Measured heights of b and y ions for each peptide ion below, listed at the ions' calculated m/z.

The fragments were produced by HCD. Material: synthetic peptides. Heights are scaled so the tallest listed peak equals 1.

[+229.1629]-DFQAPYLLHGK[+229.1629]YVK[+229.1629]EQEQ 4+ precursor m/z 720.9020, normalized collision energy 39
147.076 0.11 "y1"
345.197 0.41 "b1"
492.266 0.35 "b2"
568.654 0.07 "y10 3+"
576.999 0.01 "b11 3+"
606.349 0.01 "y11 3+"
620.324 0.79 "b3"
664.377 0.05 "b13 3+"
691.361 1.00 "b4"
730.749 0.01 "y14 3+"
755.438 0.04 "y8 2+"
783.463 0.02 "b14 3+"
783.948 0.26 "y9 2+"
788.414 0.07 "b5"
852.478 0.22 "y10 2+"
890.478 0.08 "y5"
909.020 0.09 "y11 2+"
951.477 0.27 "b6"
965.562 0.04 "y12 2+"
989.547 0.03 "y6"
1047.093 0.02 "y13 2+"
1064.561 0.10 "b7"
1095.620 0.03 "y14 2+"
1152.610 0.04 "y7"
1177.646 0.04 "b8"

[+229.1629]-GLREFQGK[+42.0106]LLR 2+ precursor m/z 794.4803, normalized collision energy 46
175.119 1.00 "y1"
287.192 0.40 "b1"
288.203 0.14 "y2"
400.276 0.25 "b2"
401.287 0.08 "y3"
480.777 0.04 "b6 2+"
509.288 0.05 "b7 2+"
556.377 0.06 "b3"
571.393 0.04 "y4"
594.340 0.06 "b8 2+"
594.846 0.08 "y9 2+"
628.414 0.05 "y5"
685.419 0.03 "b4"
832.488 0.09 "b5"
903.541 0.08 "y7"
1017.568 0.29 "b7"
1032.584 0.05 "y8"
1187.673 0.04 "b8"
1413.842 0.03 "b10"

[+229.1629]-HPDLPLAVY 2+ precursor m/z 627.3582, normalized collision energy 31
182.081 0.09 "y1"
281.150 0.10 "y2"
346.700 0.34 "b4 2+"
367.229 0.19 "b1"
395.226 1.00 "b5 2+"
451.768 0.71 "b6 2+"
487.287 0.31 "b7 2+"
562.324 0.02 "y5"
579.309 0.22 "b3"
692.393 0.73 "b4"
789.446 0.02 "b5"
902.530 0.13 "b6"
973.567 0.31 "b7"
1072.635 0.02 "b8"

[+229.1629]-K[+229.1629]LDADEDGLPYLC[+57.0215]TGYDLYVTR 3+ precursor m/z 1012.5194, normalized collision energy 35
175.119 0.13 "y1"
276.167 0.07 "y2"
294.218 0.03 "b1 2+"
350.760 0.03 "b2 2+"
375.235 0.05 "y3"
408.273 0.41 "b3 2+"
443.792 0.03 "b4 2+"
501.305 0.45 "b5 2+"
538.298 0.07 "y4"
565.827 0.08 "b6 2+"
587.428 0.09 "b1"
623.340 0.62 "b7 2+"
651.382 0.41 "y5"
651.851 1.00 "b8 2+"
700.512 0.04 "b2"
708.393 0.43 "b9 2+"
756.919 0.07 "b10 2+"
766.409 0.09 "y6"
810.890 0.04 "y13 2+"
815.539 0.17 "b3"
838.451 0.07 "b11 2+"
886.576 0.03 "b4"
929.473 0.06 "y7"
986.494 0.25 "y8"
1001.603 0.17 "b5"
1025.532 0.02 "b14 2+"
1087.542 0.25 "y9"
1130.646 0.03 "b6"
1245.673 0.19 "b7"
1247.573 0.44 "y10"
1302.694 0.30 "b8"
1360.657 0.24 "y11"
1415.778 0.25 "b9"
1523.720 0.14 "y12"
1620.773 0.40 "y13"
1790.878 0.03 "y15"

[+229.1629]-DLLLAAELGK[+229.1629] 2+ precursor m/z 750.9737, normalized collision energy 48
345.197 1.00 "b1"
376.276 0.08 "y1"
433.297 0.14 "y2"
458.281 0.38 "b2"
546.381 0.08 "y3"
571.365 0.26 "b3"
675.424 0.03 "y4"
684.449 0.12 "b4"
746.461 0.03 "y5"
755.486 0.09 "b5"
817.498 0.03 "y6"
826.524 0.03 "b6"
930.582 0.01 "y7"
955.566 0.02 "b7"

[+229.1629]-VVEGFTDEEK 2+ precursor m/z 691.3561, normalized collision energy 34
147.113 0.50 "y1"
276.155 0.43 "y2"
329.239 0.34 "b1"
405.198 0.08 "y3"
428.307 0.24 "b2"
520.225 0.09 "y4"
557.350 0.39 "b3"
614.371 0.40 "b4"
621.273 0.09 "y5"
761.440 0.61 "b5"
862.487 0.15 "b6"
977.514 1.00 "b7"
1106.557 0.57 "b8"